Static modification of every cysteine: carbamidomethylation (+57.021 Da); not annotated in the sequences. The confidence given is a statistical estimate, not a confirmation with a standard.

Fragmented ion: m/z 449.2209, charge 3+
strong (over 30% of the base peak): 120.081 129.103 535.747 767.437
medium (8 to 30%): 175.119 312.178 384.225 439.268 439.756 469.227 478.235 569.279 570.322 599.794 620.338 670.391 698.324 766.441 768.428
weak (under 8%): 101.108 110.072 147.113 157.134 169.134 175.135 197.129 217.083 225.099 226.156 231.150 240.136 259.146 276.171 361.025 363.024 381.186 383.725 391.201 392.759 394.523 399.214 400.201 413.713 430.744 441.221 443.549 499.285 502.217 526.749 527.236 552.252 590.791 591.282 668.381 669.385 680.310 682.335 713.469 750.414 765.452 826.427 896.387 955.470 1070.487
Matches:
* FKDEKEQEHR	99%
Modifications: none; Mass error: -1.0 ppm; Share of listed intensity explained: 44%; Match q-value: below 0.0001; From protein: GH18 domain-containing protein (100115837, A0A7M7G1W5); Species: Nasonia vitripennis; Measured neutral mass: 1344.641 Da; Order not shown by the fragments: none
Marked peaks: [(120.081, "imm. F"), (535.747, "y8^2"), (599.794, "y9^2"), (175.119, "y1"), (312.178, "y2"), (478.235, "y7^2"), (698.324, "y5"), (569.279, "y4"), (469.227, "y7-H2O^2"), (527.236, "y8-NH3^2"), (413.713, "y6^2"), (276.171, "b2"), (400.201, "y9^3"), (110.072, "imm. H"), (591.282, "y9-NH3^2"), (441.221, "y3"), (259.146, "b2-NH3"), (526.749, "y8-H2O^2"), (101.108, "imm. K"), (826.427, "y6"), (443.549, "parent-NH3^3"), (680.310, "y5-H2O"), (502.217, "internal DEKE"), (590.791, "y9-H2O^2"), (552.252, "y4-NH3"), (955.470, "y7"), (1070.487, "y8"), (391.201, "b3")]

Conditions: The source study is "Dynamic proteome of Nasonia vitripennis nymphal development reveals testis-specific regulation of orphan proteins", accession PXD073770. The sample comes from Nasonia vitripennis. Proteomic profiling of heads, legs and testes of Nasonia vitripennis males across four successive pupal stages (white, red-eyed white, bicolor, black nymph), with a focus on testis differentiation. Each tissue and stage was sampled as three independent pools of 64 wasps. The proteins had been digested by trypsin. The mass spectrometer was Q Exactive HF.